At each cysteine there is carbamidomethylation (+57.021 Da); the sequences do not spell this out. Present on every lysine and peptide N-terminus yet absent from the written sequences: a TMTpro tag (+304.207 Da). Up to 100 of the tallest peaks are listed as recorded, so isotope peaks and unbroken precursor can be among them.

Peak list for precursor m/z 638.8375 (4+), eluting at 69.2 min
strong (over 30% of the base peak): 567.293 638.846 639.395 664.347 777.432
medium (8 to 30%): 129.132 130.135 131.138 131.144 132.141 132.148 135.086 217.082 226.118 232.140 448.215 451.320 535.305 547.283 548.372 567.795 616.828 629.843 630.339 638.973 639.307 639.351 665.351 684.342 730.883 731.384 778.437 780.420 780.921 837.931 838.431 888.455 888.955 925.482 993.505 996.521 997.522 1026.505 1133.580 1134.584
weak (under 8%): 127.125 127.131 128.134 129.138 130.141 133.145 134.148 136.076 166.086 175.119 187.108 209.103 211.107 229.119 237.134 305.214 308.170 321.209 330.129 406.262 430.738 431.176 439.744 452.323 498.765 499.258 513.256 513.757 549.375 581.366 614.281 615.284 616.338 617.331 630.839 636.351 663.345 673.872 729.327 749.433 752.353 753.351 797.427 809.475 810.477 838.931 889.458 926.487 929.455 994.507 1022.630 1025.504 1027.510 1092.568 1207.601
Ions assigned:
- 127.125: tag reporter
- 127.131: tag reporter
- 128.134: tag reporter
- 129.132: tag reporter
- 129.138: tag reporter
- 130.135: tag reporter
- 130.141: tag reporter
- 131.138: tag reporter
- 131.144: tag reporter
- 132.141: tag reporter
- 132.148: tag reporter
- 133.145: tag reporter
- 134.148: tag reporter
- 175.119: y1
- 187.108: VS internal
- 209.103: HA internal
- 217.082: TD internal
- 229.119: DL internal
- 232.140: y2
- 237.134: VH internal
- 305.214: cleaved tag
- 308.170: VHA internal
- 330.129: DVD internal
- 406.262: b1
- 431.176: TDVD internal
- 448.215: y4
- 498.765: y9++
- 535.305: b2
- 547.283: y5
- 567.293: y10++
- 567.795: y10++ isotope
- 616.828: y11++
- 617.331: y11++ isotope
- 630.339: y17+++
- 636.351: a3
- 664.347: b3
- 665.351: b3 isotope
- 684.342: y6
- 730.883: y13++
- 731.384: y13++ isotope
- 749.433: a4
- 777.432: b4
- 778.437: b4 isotope
- 780.420: y14++
- 780.921: y14++ isotope
- 797.427: y7
- 837.931: y15++
- 838.431: y15++ isotope
- 838.931: y15++ 2nd isotope
- 888.455: y16++
- 888.955: y16++ isotope
- 889.458: y16++ 2nd isotope
- 925.482: y8
- 926.487: y8 isotope
- 993.505: b6
- 994.507: b6 isotope
- 996.521: y9
- 997.522: y9 isotope
- 1092.568: b7
- 1133.580: y10
- 1134.584: y10 isotope
- 1207.601: b8
Possible sequences:
1) TEEITDVDLVHAQIHVSEGR (very high, 99%)
Mods: only the fixed ones
Formula: C103[13C]7H179N29[15N]2O38
Monoisotopic mass: 2551.3203 Da
Matched intensity: 68%
Bonds covered: 18 of 19
Neutral mass: 2551.321 Da
Peptide ends: one end was not made by the enzyme
Residues whose order the peaks leave open: S17-E18

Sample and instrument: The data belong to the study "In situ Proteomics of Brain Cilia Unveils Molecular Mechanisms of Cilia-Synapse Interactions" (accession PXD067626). Organism of origin: Mus musculus. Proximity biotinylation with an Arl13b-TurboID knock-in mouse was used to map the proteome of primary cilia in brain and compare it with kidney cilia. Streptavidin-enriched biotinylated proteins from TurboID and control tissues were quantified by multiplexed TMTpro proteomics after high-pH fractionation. Experimental condition: extract: streptavidin-enriched biotinylated proteins; fraction: fraction 2. Digestion enzyme: trypsin. Precursor fragmentation: HCD.